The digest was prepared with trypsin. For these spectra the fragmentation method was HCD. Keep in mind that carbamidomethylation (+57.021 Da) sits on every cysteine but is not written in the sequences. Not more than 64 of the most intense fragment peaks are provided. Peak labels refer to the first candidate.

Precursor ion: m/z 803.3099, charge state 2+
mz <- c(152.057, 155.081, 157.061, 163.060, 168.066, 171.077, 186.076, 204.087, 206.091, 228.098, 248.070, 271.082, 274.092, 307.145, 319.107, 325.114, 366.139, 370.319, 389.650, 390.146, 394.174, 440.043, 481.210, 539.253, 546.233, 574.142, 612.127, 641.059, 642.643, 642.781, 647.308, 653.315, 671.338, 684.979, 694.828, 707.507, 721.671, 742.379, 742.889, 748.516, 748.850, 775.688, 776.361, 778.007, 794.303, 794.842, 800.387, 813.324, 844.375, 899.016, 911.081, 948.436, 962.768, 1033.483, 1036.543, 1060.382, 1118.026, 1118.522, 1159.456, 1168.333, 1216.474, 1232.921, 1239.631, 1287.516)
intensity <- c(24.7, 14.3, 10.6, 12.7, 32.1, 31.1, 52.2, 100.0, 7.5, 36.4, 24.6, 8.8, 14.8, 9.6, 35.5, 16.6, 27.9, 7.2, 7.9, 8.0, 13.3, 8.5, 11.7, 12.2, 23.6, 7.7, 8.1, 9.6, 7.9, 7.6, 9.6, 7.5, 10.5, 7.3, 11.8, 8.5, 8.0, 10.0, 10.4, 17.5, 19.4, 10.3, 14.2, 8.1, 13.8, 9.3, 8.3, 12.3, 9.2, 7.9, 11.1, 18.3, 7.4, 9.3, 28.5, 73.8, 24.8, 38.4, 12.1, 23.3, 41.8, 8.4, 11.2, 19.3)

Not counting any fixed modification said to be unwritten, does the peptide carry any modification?
No, there is none to report.

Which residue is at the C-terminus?
K (lysine).

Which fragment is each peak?
| m/z | ion |
|---|---|
| 307.145 | y2 +CK |
| 394.174 | y3 +S |
| 481.210 | y4 +S |
| 813.324 | y7 +TCA |
| 1060.382 | y9 +SC |
| 1159.456 | y10 +V |
| 1216.474 | y11 +G |
| 1287.516 | y12 +A |
| 248.070 | b2 +SC |
| 319.107 | b3 +A |
| 390.146 | b4 +A |
| 546.233 | b6 +GV |
| 794.303 | precursor-H2O²⁺ |

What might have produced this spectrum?
SCAAGVSCTCASSCK (99%)

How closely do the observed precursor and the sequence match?
m/z calculated: 803.3098. Resulting error: +0.1 ppm.

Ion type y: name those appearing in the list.
y2, y3, y4, y7, y9, y10, y11 and y12.